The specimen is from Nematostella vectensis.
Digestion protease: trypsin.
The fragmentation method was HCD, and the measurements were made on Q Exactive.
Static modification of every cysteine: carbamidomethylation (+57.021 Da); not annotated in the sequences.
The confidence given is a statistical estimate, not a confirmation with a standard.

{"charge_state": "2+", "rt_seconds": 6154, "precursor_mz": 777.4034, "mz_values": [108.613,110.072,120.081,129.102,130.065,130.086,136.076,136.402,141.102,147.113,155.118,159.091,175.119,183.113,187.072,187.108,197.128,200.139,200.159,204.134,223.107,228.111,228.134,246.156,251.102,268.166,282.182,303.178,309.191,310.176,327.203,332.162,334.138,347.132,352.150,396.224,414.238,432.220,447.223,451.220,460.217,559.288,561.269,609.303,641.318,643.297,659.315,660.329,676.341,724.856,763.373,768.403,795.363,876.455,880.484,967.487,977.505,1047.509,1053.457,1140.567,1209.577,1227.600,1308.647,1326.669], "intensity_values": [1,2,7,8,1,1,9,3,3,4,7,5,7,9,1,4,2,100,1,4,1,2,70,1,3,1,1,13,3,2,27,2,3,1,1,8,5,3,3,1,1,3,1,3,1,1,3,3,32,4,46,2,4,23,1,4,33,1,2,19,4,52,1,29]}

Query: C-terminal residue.
It is arginine (R).

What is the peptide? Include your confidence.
{"NIVSYTLSPFEQR": "very strong, 99%"}

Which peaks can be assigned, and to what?
200.139 a2, 228.134 b2, 1227.600 y10, 763.373 y6, 977.505 y8, 676.341 y5, 1326.669 y11, 327.203 b3, 876.455 y7, 1140.567 y9, 303.178 y2, 136.076 Imm-Y, 396.224 b4-H2O, 175.119 y1, 120.081 Imm-F, 414.238 b4, 187.108 int. VS, 309.191 b3-H2O, 659.315 y5-NH3, 334.138 int. SYT-H2O, 432.220 y3, 559.288 b5-H2O, 660.329 b6-H2O, 251.102 int. SY, 332.162 int. SPF, 310.176 b3-NH3, 768.403 prec-H2O²⁺, 352.150 int. SYT, 223.107 int. SY-CO, 1308.647 y11-H2O, 451.220 int. VSYT

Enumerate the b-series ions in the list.
b2, b3 and b4.

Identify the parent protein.
Cytochrome b-c1 complex subunit 8 (NEMVEDRAFT_v1g236959, A7S636), residues 14 to 26.

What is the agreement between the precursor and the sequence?
Calculated m/z: 777.4016; error: +2.4 ppm.